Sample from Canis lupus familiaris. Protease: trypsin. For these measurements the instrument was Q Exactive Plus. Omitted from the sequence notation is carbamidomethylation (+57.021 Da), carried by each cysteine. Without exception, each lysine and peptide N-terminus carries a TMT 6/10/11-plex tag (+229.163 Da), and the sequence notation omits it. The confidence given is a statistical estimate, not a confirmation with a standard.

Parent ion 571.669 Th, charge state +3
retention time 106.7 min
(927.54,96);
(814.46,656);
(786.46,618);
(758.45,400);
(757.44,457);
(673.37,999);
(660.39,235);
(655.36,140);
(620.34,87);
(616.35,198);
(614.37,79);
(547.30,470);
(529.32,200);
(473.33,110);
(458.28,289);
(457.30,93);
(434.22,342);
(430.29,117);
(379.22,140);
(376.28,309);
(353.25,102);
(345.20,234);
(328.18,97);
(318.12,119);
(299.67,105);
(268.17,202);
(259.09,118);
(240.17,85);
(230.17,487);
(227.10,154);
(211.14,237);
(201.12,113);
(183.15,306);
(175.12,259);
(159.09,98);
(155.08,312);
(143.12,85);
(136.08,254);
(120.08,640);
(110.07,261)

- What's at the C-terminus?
  R, that is, arginine.

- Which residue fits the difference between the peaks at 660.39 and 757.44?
  The gap equals 97.05 and corresponds to proline (P), which has a residue mass of 97.05.

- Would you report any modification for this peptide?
  No modification to report.

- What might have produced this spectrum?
  DIASGLIGPLIVCR
Match probability: 0.99

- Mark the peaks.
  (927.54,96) [y8];
(814.46,656) [y7];
(786.46,618) [b6];
(758.45,400) [unknown];
(757.44,457) [y6];
(673.37,999) [b5];
(660.39,235) [y5];
(655.36,140) [b5-H2O];
(620.34,87) [unknown];
(616.35,198) [b4];
(614.37,79) [unknown];
(547.30,470) [y4];
(529.32,200) [b3];
(473.33,110) [unknown];
(458.28,289) [b2];
(457.30,93) [unknown];
(434.22,342) [y3];
(430.29,117) [a2];
(379.22,140) [y6++];
(376.28,309) [unknown];
(353.25,102) [unknown];
(345.20,234) [b1];
(328.18,97) [unknown];
(318.12,119) [y2-NH3];
(299.67,105) [unknown];
(268.17,202) [int IGP];
(259.09,118) [unknown];
(240.17,85) [unknown];
(230.17,487) [cleaved tag];
(227.10,154) [unknown];
(211.14,237) [int PL];
(201.12,113) [unknown];
(183.15,306) [int PL-CO];
(175.12,259) [y1];
(159.09,98) [unknown];
(155.08,312) [int GP];
(143.12,85) [unknown];
(136.08,254) [unknown];
(120.08,640) [unknown];
(110.07,261) [unknown]

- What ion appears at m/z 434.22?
  The peak at m/z 434.22 is the ion y3, which here means the last 3 residues (VCR), charge 1+.

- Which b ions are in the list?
  b1, b2, b3, b4, b5 and b6.